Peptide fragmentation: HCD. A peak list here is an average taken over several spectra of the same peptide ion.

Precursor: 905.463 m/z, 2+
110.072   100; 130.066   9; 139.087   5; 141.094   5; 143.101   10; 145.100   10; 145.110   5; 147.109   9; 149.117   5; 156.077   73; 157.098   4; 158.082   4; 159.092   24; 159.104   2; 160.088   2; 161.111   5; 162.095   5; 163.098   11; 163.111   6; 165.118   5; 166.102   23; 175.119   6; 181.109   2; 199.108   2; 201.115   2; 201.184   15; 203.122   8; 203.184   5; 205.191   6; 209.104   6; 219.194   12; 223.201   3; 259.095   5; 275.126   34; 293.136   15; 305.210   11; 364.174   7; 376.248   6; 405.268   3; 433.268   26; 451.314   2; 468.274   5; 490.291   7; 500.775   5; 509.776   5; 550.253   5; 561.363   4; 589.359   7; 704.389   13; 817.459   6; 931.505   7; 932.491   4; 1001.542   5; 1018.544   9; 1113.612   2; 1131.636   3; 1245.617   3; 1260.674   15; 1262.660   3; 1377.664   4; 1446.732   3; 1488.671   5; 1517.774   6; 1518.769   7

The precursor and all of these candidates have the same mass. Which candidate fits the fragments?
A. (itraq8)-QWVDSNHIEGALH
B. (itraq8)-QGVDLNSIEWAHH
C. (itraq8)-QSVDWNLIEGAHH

B - (itraq8)-QGVDLNSIEWAHH. Matched b and y ions stand at 3 for A, 16 for B and 9 for C.

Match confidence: 0.99
What each peak is: immonium H 110.072 | y1 156.077 | internal-GV 157.098 | immonium W 159.092 | internal-AH-CO 181.109 | internal-AH 209.104 | y2-H2O 275.126 | y2 293.136 | tag ion 305.210 | y3 364.174 | a1 405.268 | b1 433.268 | b2 490.291 | y4 550.253 | a3 561.363 | b3 589.359 | b4 704.389 | b5 817.459 | b6 931.505 | b7-NH3 1001.542 | b7 1018.544 | b8-H2O 1113.612 | b8 1131.636 | b9 1260.674 | y12 1377.664 | b10 1446.732 | b11 1517.774 | b11 13C 1518.769